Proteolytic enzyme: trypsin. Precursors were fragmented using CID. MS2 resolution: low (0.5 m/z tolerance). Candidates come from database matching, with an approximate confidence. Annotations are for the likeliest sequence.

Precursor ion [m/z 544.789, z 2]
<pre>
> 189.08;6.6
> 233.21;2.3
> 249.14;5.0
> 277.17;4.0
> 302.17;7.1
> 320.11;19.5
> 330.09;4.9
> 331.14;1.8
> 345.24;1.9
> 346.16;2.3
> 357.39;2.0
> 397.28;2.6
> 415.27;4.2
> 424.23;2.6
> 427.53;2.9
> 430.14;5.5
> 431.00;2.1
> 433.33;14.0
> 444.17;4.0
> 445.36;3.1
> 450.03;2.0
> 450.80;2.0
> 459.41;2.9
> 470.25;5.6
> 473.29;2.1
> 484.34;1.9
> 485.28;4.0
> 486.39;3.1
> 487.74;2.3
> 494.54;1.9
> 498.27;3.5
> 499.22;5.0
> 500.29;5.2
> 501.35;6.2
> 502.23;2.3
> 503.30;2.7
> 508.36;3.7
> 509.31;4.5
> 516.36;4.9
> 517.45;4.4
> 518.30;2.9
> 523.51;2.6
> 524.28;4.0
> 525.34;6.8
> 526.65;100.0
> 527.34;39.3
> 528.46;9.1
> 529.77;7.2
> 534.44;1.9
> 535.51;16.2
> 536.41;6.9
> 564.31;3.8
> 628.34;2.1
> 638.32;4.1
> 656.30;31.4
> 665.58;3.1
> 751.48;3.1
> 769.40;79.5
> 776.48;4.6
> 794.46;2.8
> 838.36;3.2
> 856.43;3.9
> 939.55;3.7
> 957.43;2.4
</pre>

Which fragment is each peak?
769.40 (b6); 656.30 (b5); 320.11 (y3); 535.51 (precursor-H2O++); 433.33 (y4); 302.17 (y3-H2O); 525.34 (b4); 249.14 (a2); 415.27 (y4-H2O); 638.32 (b5-H2O); 277.17 (b2); 856.43 (b7); 564.31 (y5); 939.55 (b8-H2O); 838.36 (b7-H2O); 751.48 (b6-H2O); 794.46 (y7-H2O); 424.23 (b3); 957.43 (b8); 233.21 (y2)

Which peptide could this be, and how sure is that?
YIFTMLSTL
Probability: 99%

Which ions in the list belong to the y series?
y2, y3, y4 and y5.

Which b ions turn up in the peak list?
b2, b3, b4, b5, b6, b7 and b8.

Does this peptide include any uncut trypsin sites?
Zero missed sites.